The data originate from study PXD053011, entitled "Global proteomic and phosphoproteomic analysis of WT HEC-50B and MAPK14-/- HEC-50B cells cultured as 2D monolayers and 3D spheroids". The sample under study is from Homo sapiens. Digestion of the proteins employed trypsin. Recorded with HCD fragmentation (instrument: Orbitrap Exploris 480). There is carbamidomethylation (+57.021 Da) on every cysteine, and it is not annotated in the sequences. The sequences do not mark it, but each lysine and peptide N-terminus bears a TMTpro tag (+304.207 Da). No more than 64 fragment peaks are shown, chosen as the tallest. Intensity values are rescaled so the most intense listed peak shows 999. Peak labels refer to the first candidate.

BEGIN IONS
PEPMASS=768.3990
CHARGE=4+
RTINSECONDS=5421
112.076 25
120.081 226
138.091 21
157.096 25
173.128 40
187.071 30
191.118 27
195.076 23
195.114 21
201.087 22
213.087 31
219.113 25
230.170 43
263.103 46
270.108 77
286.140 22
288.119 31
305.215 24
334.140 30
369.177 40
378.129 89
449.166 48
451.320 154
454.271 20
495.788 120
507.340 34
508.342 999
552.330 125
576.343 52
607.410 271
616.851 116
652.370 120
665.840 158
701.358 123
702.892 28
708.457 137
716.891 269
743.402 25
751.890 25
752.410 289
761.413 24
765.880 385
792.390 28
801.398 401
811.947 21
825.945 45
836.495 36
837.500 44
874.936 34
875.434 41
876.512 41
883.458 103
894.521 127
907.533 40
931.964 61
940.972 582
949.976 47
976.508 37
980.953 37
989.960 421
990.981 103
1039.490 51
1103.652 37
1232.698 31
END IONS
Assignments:
* 451.320 = y1
* 508.342 = y2
* 607.410 = y3
* 708.457 = y4
* 837.500 = y5
* 894.521 = y6
* 576.343 = b2
* 836.495 = b4
* 907.533 = b5
* 454.271 = b5^2
* 665.840 = b8^2
* 701.358 = b9^2
* 765.880 = b10^2
* 801.398 = b11^2
* 874.936 = b12^2
* 989.960 = b14^2
* 1039.490 = b15^2
* 876.512 = y6-H2O
* 495.788 = b6-H3PO4^2
* 1103.652 = b7-H3PO4
* 552.330 = b7-H3PO4^2
* 1232.698 = b8-H3PO4
* 616.851 = b8-H3PO4^2
* 652.370 = b9-H3PO4^2
* 716.891 = b10-H3PO4^2
* 752.410 = b11-H3PO4^2
* 792.390 = b11-H2O^2
* 825.945 = b12-H3PO4^2
* 883.458 = b13-H3PO4^2
* 940.972 = b14-H3PO4^2
* 980.953 = b14-H2O^2
* 157.096 = internal VG
* 187.071 = internal GE
* 191.118 = internal AF-CO
* 201.087 = internal EA
* 219.113 = internal AF
* 263.103 = internal DF
* 270.108 = internal GET-H2O
* 286.140 = internal VGE
* 288.119 = internal GET
* 334.140 = internal AFD
* 378.129 = internal FDD
* 449.166 = internal AFDD
* 120.081 = imm F
* 305.215 = whole tag
* 875.434 = b12^2 13C
Peptide call: RDFIAT[Phospho]LEAEAFDDVVGETVGK
Match probability: 99%
Other possibilities: nothing close
Modified residues: phosphorylation on T6
Formula: C121[13C]14H215N28[15N]4O46P
Intensity explained: 90%
Bond coverage: 16 of 21
Protein match: Microtubule-associated protein 4 (MAP4, P27816)
Position in protein: 23-44
Organism: Homo sapiens
Neutral mass: 3069.567 Da
Residues the ladder does not order: R1-D2, F3-I4, T6-E8